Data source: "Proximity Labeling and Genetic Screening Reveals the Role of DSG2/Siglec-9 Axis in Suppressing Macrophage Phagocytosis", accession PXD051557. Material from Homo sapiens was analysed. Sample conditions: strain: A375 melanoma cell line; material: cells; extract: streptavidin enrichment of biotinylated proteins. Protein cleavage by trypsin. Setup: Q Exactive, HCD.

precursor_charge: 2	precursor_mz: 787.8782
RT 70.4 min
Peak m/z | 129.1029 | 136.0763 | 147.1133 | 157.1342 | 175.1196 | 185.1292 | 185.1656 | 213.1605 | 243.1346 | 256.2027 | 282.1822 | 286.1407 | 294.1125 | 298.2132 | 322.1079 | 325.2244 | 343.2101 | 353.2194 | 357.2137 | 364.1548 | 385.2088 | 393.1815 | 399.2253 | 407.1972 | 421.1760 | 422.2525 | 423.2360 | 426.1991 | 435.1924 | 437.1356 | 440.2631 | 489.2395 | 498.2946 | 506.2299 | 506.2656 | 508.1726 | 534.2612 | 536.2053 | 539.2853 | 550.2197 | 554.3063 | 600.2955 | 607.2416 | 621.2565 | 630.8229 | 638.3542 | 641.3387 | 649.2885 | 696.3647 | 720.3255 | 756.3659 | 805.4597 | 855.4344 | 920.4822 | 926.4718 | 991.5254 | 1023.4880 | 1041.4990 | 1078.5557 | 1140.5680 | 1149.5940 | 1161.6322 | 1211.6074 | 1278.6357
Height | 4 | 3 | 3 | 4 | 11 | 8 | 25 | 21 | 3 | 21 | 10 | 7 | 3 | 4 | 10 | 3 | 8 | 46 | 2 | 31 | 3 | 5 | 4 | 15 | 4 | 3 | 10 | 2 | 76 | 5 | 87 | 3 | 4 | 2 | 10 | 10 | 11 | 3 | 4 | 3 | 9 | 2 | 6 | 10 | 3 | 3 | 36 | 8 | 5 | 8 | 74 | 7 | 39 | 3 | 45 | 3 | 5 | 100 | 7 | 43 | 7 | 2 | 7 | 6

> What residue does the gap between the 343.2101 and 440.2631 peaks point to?
A residue mass of 97.0528, that of proline (P), matches the observed gap of 97.0530.

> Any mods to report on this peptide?
Yes. On the peptide: trioxidation on C3.

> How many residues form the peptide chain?
The peptide is 15 residues long.

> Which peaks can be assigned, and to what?
- 1041.50: y10
- 440.26: y4
- 435.19: b4
- 756.37: y7
- 926.47: y9
- 1140.57: y11
- 855.43: y8
- 641.34: y6
- 364.15: b3
- 185.17: a2
- 213.16: b2
- 407.20: a4
- 534.26: b5
- 175.12: y1
- 423.24: y4-NH3
- 506.27: a5
- 322.11: internal VC(+47.98)A
- 554.31: y5
- 649.29: b6
- 720.33: b7
- 343.21: y3
- 286.14: internal AVD
- 1211.61: y12
- 1023.49: y10-H2O
- 437.14: internal C(+47.98)AVD
- 421.18: internal VC(+47.98)AV
- 385.21: internal VDAV
- 422.25: y4-H2O

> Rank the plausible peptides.
LVC(+47.98)AVDAVDSNPPAR
Probability correct: 0.90
Other contenders: n/a

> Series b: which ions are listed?
b2, b3, b4, b5, b6 and b7.